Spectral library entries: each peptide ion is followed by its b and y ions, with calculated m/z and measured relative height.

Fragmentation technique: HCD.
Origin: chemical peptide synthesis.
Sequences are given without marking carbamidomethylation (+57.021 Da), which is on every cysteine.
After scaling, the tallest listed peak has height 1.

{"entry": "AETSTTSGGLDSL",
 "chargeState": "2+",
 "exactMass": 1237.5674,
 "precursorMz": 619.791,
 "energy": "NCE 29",
 "peakList": [[132.102,0.640,"y1"],[201.087,0.620,"b2"],[219.134,1.000,"y2"],[302.135,0.290,"b3"],[334.161,0.170,"y3"],[389.167,0.050,"b4"],[490.214,0.070,"b5"],[504.266,0.060,"y5"],[561.288,0.140,"y6"],[591.262,0.030,"b6"],[648.320,0.210,"y7"],[678.294,0.060,"b7"],[749.368,0.120,"y8"],[792.337,0.090,"b9"],[850.415,0.060,"y9"],[905.421,0.030,"b10"],[937.447,0.040,"y10"],[1020.448,0.160,"b11"],[1038.495,0.030,"y11"],[1107.480,0.070,"b12"]]}

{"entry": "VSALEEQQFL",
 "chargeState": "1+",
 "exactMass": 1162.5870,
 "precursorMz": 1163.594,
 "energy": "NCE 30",
 "peakList": [[132.102,0.164,"y1"],[187.108,0.137,"b2"],[258.145,1.000,"b3"],[279.170,0.616,"y2"],[371.229,0.548,"b4"],[407.229,0.219,"y3"],[500.271,0.808,"b5"],[629.314,0.918,"b6"],[757.373,0.959,"b7"],[885.431,0.630,"b8"],[1032.500,0.274,"b9"]]}

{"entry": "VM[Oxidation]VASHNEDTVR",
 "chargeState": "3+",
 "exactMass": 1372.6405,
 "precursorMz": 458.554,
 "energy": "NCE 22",
 "peakList": [[175.119,0.020,"y1"],[247.111,0.160,"b2"],[321.157,0.020,"b6^2"],[346.180,0.040,"b3"],[375.235,0.030,"y3"],[378.179,0.030,"b7^2"],[435.707,0.040,"y7^2"],[442.700,0.020,"b8^2"],[479.223,0.090,"y8^2"],[490.262,0.040,"y4"],[514.741,0.230,"y9^2"],[564.276,1.000,"y10^2"],[619.305,0.030,"y5"],[637.793,0.400,"y11^2"],[733.348,0.050,"y6"]]}

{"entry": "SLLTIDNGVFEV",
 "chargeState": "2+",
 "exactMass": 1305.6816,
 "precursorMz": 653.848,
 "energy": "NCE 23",
 "peakList": [[118.086,0.521,"y1"],[201.123,0.465,"b2"],[247.129,0.465,"y2"],[314.207,0.268,"b3"],[394.197,1.000,"y3"],[415.255,0.437,"b4"],[550.287,0.225,"y5"],[779.357,0.338,"y7"],[814.430,0.253,"b8"],[913.499,0.634,"b9"],[1060.567,0.634,"b10"],[1189.610,0.366,"b11"]]}